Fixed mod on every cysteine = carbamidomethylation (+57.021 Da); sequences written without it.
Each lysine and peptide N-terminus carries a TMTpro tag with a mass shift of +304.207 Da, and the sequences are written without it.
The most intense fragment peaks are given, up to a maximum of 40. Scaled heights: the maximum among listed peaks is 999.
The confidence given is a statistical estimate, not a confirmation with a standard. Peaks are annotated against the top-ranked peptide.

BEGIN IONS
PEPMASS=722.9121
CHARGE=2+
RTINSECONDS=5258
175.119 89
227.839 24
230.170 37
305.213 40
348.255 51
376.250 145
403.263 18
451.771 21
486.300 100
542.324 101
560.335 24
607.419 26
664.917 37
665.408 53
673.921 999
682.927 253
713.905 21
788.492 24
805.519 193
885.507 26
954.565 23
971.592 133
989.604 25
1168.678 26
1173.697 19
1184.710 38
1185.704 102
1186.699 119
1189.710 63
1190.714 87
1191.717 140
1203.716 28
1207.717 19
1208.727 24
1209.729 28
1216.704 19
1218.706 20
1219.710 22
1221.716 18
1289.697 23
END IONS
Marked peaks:
* 175.12 = y(1) +R
* 607.42 = y(2) +K
* 805.52 = y(4) +PT
* 403.26 = y(4)^2
* 376.25 = b(1) +A
* 788.49 = y(4)-17
* 971.59 = y(6)-98
* 486.30 = y(6)-98^2
* 542.32 = b(3)-98
* 348.26 = a(1)
* 673.92 = parent-98^2
* 713.91 = parent-18^2
* 305.21 = cleaved tag
Leading candidate: APS[Phospho]PTKR
ID confidence: 98%
Could also be: none close
Molecular formula: C48[13C]14H108N13[15N]4O19P; Calculated mass: 1443.8096 Da; Error: +0.0 ppm; Explained intensity: 60%; Cleavages seen: 4 of 6; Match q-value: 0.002; Protein match: RNA-binding protein with serine-rich domain 1 (RNPS1, Q15287); Residues: 25-31; Organism: Homo sapiens; Residues whose order the peaks leave open: P2-S3, P4-T5

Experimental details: The sample derives from Homo sapiens. Recorded for this sample: method: TMTpro 18-plex, Orbitrap HCD MS2. Digested with trypsin. Fragmented by HCD.